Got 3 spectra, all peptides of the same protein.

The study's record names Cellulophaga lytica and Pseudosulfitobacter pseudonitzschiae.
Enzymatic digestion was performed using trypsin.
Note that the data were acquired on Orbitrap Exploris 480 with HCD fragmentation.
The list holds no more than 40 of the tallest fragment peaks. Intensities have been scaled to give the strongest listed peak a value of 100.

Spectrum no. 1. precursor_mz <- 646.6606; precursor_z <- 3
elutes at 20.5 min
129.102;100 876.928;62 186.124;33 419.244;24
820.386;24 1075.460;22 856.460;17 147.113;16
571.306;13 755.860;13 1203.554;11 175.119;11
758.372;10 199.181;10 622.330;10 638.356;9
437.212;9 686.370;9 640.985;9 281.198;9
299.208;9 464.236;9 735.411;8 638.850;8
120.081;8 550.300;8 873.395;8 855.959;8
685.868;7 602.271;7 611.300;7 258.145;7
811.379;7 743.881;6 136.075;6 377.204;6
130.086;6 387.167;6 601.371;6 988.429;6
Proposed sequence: GKLEGHLKSDDFFSTEK (confidence 99%)
Matched peaks: 147.113 -> y1 | 377.204 -> y3 | 464.236 -> y4 | 611.300 -> y5 | 758.372 -> y6 | 873.395 -> y7 | 988.429 -> y8 | 1075.460 -> y9 | 1203.554 -> y10 | 755.860 -> y13²⁺ | 820.386 -> y14²⁺ | 876.928 -> y15²⁺ | 186.124 -> b2 | 299.208 -> b3 | 622.330 -> b6 | 735.411 -> b7 | 129.102 -> y1-H2O | 130.086 -> y1-NH3 | 258.145 -> y2-H2O | 811.379 -> y14-H2O²⁺ | 281.198 -> b3-H2O | 640.985 -> p-NH3³⁺ | 437.212 -> int. LEGH | 120.081 -> imm F

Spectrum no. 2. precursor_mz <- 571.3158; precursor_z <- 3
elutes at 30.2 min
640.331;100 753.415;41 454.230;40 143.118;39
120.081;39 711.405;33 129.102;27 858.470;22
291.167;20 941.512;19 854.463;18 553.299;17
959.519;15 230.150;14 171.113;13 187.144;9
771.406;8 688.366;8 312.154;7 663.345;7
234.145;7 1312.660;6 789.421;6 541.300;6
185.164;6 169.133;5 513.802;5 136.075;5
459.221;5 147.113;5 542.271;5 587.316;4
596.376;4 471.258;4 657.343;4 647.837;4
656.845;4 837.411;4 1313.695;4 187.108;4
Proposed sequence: GITKPVDFTISVYGSK (confidence 99%)
Matched peaks: 147.113 -> y1 | 234.145 -> y2 | 291.167 -> y3 | 454.230 -> y4 | 553.299 -> y5 | 640.331 -> y6 | 753.415 -> y7 | 854.463 -> y8 | 656.845 -> y12²⁺ | 171.113 -> b2 | 596.376 -> b6 | 711.405 -> b7 | 858.470 -> b8 | 959.519 -> b9 | 129.102 -> y1-H2O | 312.154 -> y6-NH3²⁺ | 647.837 -> y12-H2O²⁺ | 941.512 -> b9-H2O | 471.258 -> b9-H2O²⁺ | 143.118 -> a2 | 187.108 -> int. SV | 230.150 -> int. TK | 459.221 -> int. PVDF | 120.081 -> imm F | 136.075 -> imm Y | 657.343 -> y12²⁺ M+1

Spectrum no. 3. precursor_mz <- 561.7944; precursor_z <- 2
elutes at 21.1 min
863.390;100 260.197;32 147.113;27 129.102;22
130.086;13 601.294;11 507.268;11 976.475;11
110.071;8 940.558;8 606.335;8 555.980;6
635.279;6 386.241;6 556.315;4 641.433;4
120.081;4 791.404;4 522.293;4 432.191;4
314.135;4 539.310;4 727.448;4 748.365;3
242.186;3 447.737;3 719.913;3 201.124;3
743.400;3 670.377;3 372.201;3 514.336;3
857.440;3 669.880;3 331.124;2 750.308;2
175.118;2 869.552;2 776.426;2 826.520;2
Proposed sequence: IDRTDFDIK (confidence 99%)
Matched peaks: 147.113 -> y1 | 260.197 -> y2 | 522.293 -> y4 | 447.737 -> y7²⁺ | 601.294 -> b5 | 748.365 -> b6 | 863.390 -> b7 | 976.475 -> b8 | 129.102 -> y1-H2O | 130.086 -> y1-NH3 | 242.186 -> y2-H2O | 201.124 -> a2 | 120.081 -> imm F
Likely co-fragmented peptide: RIVVTASVNHVAFNR [z=3] - 175.118 -> y1 | 507.268 -> y4 | 606.335 -> y5 | 727.448 -> b7 | 743.400 -> y6 | 826.520 -> b8 | 857.440 -> y7 | 940.558 -> b9

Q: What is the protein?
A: YceI family protein (Celly_0543, F0RA49, Cellulophaga lytica).

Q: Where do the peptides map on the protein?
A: GKLEGHLKSDDFFSTEK (84-100), GITKPVDFTISVYGSK (129-144), IDRTDFDIK (151-159).

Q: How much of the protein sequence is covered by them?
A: Sequence coverage: 42/186 residues, 23%.